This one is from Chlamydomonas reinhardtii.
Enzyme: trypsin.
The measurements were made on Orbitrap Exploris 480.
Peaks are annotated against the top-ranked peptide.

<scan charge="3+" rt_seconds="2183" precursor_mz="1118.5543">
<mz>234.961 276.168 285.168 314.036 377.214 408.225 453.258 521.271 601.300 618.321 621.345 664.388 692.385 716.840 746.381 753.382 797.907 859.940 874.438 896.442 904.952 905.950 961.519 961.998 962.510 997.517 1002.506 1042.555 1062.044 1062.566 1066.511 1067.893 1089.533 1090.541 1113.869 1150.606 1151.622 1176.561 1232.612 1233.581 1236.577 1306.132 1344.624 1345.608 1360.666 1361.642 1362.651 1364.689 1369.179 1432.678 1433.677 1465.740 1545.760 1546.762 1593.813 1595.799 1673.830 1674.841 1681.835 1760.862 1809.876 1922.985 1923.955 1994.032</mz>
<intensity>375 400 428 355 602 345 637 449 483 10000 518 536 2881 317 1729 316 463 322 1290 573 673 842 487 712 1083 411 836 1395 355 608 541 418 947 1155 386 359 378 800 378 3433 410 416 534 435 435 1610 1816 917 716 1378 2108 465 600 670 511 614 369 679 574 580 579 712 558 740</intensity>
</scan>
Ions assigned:
- 276.168: y2
- 377.214: y3
- 521.271: y5
- 618.321: y6
- 746.381: y7
- 874.438: y8
- 1002.506: y9
- 1089.533: y10
- 1176.561: y11
- 1233.581: y12
- 1361.642: y13
- 1432.678: y14
- 716.840: y14^2
- 1545.760: y15
- 1673.830: y17
- 1760.862: y18
- 285.168: b3
- 453.258: b5
- 621.345: b7
- 692.385: b8
- 961.519: b11
- 1062.566: b12
- 1364.689: b15
- 1465.740: b16
- 1593.813: b18
- 904.952: b21^2
- 601.300: y6-17
- 1344.624: y13-17
- 753.382: b17-17^2
- 896.442: b21-17^2
- 664.388: a8
- 408.225: internal PAPAA
- 1090.541: y10 13C
- 1362.651: y13 13C
- 1433.677: y14 13C
- 1546.762: y15 13C
- 1674.841: y17 13C
Best candidate: AGRPAPAAPATTSTNTGASGALAQGSSQQQPGSTTR (0.99)
PTMs: none; Elemental formula: C135H225N47O53; Mass error: +1.6 ppm; Matched intensity: 74%; Backbone bonds with an ion: 23 of 35; Residues whose order the peaks leave open: A1-R3, P4-A5, P6-A7, P9-T11, S13-N15, G17-A18, G20-A21, G32-S33, T35-R36